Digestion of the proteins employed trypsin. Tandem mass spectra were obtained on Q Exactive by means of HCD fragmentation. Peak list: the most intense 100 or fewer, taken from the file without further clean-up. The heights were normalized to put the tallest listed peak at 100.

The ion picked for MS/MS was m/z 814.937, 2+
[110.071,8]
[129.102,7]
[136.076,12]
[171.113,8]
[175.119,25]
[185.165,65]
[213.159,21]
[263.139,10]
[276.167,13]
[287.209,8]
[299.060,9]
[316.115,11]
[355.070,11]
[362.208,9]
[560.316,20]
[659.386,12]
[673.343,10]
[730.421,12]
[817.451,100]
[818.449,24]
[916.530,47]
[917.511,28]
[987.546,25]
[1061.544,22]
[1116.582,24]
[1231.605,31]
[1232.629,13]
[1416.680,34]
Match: VIGQDEAVSAVSNAIR (very high)
Intensity explained: 74%
Stretches of unproven order: V1-I2, G3-Q4, S12-I15
Peak identities: 175.119 [y1], 560.316 [y5], 659.386 [y6], 730.421 [y7], 817.451 [y8], 916.530 [y9], 987.546 [y10], 1116.582 [y11], 1231.605 [y12], 1416.680 [y14], 213.159 [b2], 185.165 [a2], 171.113 [int. IG], 316.115 [int. DEA], 818.449 [y8 isotope]